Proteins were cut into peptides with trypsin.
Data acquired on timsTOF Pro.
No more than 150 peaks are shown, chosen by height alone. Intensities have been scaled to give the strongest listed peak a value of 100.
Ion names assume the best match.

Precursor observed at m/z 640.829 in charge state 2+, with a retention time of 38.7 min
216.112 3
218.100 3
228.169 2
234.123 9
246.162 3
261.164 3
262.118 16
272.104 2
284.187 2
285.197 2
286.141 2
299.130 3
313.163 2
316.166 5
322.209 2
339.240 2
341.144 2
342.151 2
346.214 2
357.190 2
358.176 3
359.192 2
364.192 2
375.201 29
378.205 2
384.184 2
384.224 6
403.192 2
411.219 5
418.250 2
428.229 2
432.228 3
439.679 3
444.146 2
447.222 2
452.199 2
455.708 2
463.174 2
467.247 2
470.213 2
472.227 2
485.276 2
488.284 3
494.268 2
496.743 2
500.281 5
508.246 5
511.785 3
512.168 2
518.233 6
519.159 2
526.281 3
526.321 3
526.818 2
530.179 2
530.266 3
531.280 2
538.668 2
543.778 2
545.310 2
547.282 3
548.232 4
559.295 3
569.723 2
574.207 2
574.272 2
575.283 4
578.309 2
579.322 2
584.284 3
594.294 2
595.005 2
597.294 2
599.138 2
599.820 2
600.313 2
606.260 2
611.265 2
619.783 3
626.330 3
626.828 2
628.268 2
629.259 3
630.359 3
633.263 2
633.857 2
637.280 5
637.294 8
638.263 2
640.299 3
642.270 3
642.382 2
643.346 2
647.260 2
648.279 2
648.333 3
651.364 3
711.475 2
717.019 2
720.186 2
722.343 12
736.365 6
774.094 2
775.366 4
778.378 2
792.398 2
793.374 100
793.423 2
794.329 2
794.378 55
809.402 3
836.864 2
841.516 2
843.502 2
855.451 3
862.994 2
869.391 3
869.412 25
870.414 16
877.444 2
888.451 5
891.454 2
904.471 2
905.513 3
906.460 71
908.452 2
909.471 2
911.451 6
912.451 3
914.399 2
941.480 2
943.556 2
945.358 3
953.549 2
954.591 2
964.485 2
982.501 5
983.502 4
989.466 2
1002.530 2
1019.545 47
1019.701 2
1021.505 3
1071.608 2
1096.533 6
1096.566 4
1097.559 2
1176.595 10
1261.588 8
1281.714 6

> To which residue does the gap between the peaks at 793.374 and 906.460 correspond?
The gap comes to 113.086. The residue that fits is leucine or isoleucine (L/I), residue mass 113.084.

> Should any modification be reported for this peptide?
No, nothing to report.

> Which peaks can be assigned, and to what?
| m/z | ion |
|---|---|
| 793.374 | y7 |
| 906.460 | y8 |
| 794.378 | y7 M+1 |
| 1019.545 | y9 |
| 375.201 | b3 |
| 262.118 | b2 |
| 234.123 | a2 |
| 736.365 | y6 |
| 637.280 | y5 |
| 888.451 | y8-H2O |
| 508.246 | y4 |
| 775.366 | y7-H2O |
| 488.284 | b4 |
| 358.176 | b3-NH3 |
| 545.310 | b5 |
| 904.471 | b8 |
| 286.141 | int(GVE) |
| 359.192 | y3-H2O |
| 1002.530 | y9-NH3 |
| 357.190 | b3-H2O |

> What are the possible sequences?
NFIIGVEMTEK, 0.99

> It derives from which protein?
Protein GrpE (grpE, B8GXP4), residues 94 to 104.

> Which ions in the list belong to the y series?
y4, y5, y6, y7, y8 and y9.

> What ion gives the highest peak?
m/z: 793.374 | Ion: y7 | Description: the last 7 residues (GVEMTEK), charge 1+

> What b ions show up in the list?
b2, b3, b4, b5 and b8.